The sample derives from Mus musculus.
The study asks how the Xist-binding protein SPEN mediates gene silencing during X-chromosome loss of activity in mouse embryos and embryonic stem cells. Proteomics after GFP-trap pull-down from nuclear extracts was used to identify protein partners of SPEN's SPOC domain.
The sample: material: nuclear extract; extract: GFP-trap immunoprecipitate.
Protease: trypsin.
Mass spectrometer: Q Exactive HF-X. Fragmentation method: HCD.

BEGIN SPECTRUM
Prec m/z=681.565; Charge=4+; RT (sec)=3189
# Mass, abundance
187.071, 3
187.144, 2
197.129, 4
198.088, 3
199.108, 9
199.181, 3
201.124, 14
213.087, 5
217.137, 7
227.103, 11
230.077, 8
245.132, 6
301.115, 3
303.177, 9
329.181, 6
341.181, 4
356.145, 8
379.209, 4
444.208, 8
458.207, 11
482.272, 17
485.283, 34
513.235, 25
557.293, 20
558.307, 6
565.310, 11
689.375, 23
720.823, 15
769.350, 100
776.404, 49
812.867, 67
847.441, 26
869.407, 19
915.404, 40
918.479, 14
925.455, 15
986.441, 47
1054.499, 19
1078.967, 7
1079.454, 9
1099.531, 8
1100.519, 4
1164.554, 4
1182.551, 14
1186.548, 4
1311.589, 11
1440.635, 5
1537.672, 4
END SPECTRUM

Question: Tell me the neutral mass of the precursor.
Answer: 2722.231 Da; that is (m/z − 1.00728) times 4.

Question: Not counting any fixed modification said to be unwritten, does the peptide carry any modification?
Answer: No, none.

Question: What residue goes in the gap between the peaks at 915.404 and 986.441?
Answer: The spacing of 71.037 matches alanine (A), whose residue mass is 71.037.

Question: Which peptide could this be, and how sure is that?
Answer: KAEDIENDALSPEEQEECKNYLR
Match probability: 99%

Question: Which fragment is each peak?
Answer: 187.071 is int. DA, 199.108 is int. PE-CO, 201.124 is int. LS, 227.103 is int. PE, 230.077 is int. ND, 301.115 is int. NDA, 329.181 is b3, 356.145 is int. PEE, 444.208 is b4, 458.207 is b8^2, 513.235 is y12^3, 557.293 is b5, 565.310 is y4, 720.823 is y11^2, 769.350 is y12^2, 812.867 is y13^2, 869.407 is y14^2, 915.404 is b8, 925.455 is y7, 986.441 is b9, 1054.499 is y8, 1099.531 is b10, 1164.554 is y9-H2O, 1182.551 is y9, 1186.548 is b11, 1311.589 is y10, 1440.635 is y11

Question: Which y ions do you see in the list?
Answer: y4, y7, y8, y9, y10, y11, y12, y13 and y14.

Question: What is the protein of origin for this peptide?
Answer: E3 SUMO-protein ligase RanBP2 (Ranbp2, Q9ERU9), residues 690 to 712.

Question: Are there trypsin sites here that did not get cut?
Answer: Yes: after K1 and K19 (2 in all).

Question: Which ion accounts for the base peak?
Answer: What appears at m/z 769.350 is y12^2, namely the last 12 residues (PEEQEECKNYLR), charge 2+.